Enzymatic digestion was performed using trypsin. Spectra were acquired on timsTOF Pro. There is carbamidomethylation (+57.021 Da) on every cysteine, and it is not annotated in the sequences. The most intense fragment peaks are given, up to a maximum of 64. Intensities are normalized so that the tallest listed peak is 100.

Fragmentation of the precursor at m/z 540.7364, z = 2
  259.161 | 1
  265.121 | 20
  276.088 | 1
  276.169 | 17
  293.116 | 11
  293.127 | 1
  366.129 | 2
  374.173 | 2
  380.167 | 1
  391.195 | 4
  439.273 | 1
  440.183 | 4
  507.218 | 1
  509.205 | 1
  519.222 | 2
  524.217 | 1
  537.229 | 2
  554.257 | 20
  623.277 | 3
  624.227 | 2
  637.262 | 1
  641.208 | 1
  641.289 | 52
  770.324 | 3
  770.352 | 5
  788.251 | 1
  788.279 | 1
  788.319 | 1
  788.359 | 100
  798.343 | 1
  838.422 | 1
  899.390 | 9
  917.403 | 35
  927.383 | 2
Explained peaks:
276.17: y(2) +TR
391.20: y(3) +D
554.26: y(4) +Y
641.29: y(5) +S
788.36: y(6) +F
917.40: y(7) +E
293.12: b(2) +YE
440.18: b(3) +F
374.17: y(3)-NH3
537.23: y(4)-NH3
623.28: y(5)-H2O
770.35: y(6)-H2O
899.39: y(7)-H2O
509.21: b(4)-H2O
265.12: a(2)
366.13: internal SYD
Match: YEFSYDTR (almost certain, 99%)
PTMs: none
Molecular formula: C49H65N11O17
Calculated mass: 1079.4560 Da
Precursor error: +2.1 ppm
Matched intensity: 92%
Cleavages seen: 6 of 7
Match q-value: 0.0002
Species: Plasmodium berghei
Neutral mass: 1079.458 Da